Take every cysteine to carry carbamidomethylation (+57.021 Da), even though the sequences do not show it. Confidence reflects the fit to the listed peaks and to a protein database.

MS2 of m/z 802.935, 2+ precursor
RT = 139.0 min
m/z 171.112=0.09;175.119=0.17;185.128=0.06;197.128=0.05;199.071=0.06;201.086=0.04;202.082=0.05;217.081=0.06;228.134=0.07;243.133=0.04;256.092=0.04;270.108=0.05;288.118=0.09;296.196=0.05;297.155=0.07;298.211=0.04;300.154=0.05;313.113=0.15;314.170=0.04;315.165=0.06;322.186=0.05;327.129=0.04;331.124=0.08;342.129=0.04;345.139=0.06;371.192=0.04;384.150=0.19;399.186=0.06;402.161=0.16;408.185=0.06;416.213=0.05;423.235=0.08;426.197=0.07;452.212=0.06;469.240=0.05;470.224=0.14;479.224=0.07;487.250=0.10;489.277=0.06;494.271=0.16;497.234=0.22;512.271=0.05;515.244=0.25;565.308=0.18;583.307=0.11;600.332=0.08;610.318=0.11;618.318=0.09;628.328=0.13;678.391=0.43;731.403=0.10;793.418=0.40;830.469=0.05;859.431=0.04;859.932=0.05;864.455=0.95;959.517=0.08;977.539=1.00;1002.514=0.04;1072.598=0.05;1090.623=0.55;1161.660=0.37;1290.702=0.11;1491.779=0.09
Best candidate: IGGSEALLADLAATFR (near certain)
Modifications: none
Formula: C71H117N19O23
Monoisotopic mass: 1603.8570 Da
Cleavages seen: 15 of 15
Source protein: Phosphoribosylformylglycinamidine synthase subunit PurL (purL, Q5LS98)
Observed mass: 1603.855 Da
Fragment annotation: 175.119 -> y1, 322.186 -> y2, 423.235 -> y3, 494.271 -> y4, 565.308 -> y5, 678.391 -> y6, 793.418 -> y7, 864.455 -> y8, 977.539 -> y9, 489.277 -> y9(2+), 1090.623 -> y10, 1161.660 -> y11, 1290.702 -> y12, 1491.779 -> y15, 171.112 -> b2, 228.134 -> b3, 315.165 -> b4, 515.244 -> b6, 628.328 -> b7, 297.155 -> b4-H2O, 426.197 -> b5-H2O, 497.234 -> b6-H2O, 610.318 -> b7-H2O, 487.250 -> a6, 600.332 -> a7, 185.128 -> internal AL, 199.071 -> internal SE-H2O, 201.086 -> internal EA, 202.082 -> internal GGS, 217.081 -> internal SE, 270.108 -> internal SEA-H2O, 288.118 -> internal SEA, 298.211 -> internal ALL, 300.154 -> internal LAD, 314.170 -> internal EAL, 331.124 -> internal GGSE, 345.139 -> internal GSEA, 371.192 -> internal ADLA

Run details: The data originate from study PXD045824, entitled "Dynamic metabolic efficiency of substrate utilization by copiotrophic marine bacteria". The study's record names Alteromonas macleodii and Ruegeria pomeroyi DSS-3. Recorded for this sample: strain: DSS-3; material: cells; medium: acetate. Protease for the digest: trypsin. Instrument = Orbitrap Fusion.